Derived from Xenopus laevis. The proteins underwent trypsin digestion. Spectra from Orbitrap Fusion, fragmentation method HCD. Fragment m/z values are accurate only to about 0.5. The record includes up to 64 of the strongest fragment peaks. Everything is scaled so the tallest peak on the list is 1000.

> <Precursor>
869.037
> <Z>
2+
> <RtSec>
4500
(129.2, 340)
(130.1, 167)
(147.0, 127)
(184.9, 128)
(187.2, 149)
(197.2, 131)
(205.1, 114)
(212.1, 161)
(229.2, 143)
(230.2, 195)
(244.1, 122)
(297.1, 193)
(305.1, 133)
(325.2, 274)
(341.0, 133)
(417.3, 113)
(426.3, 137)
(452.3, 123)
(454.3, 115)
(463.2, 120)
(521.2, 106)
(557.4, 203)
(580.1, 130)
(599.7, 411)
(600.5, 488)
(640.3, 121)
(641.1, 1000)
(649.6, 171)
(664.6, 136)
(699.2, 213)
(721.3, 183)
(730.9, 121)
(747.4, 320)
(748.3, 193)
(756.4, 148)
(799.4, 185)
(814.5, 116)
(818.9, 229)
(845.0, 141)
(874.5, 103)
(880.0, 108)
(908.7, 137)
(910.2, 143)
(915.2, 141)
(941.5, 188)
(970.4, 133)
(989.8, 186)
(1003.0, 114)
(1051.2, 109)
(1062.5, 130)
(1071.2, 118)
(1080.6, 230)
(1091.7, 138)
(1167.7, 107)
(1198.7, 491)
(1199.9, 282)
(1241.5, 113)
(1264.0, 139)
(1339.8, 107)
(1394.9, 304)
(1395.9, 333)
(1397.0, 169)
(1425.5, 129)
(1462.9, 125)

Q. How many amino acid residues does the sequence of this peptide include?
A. Residues: 17.

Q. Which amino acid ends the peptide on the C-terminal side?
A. Lysine (K).

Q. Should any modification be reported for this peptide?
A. No.

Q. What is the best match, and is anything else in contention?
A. AASIPVPLIKPVVFTGK, almost certain, 99%

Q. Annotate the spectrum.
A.
1198.7 → y11
599.7 → y11++
129.2 → y1-H2O
747.4 → y7
1394.9 → y13
1199.9 → y11 isotope
325.2 → b4-H2O
230.2 → b3
748.3 → y7 isotope
649.6 → y12++
212.1 → b3-H2O
187.2 → y2-NH3
305.1 → y3
147.0 → y1
452.3 → y4
521.2 → b6-H2O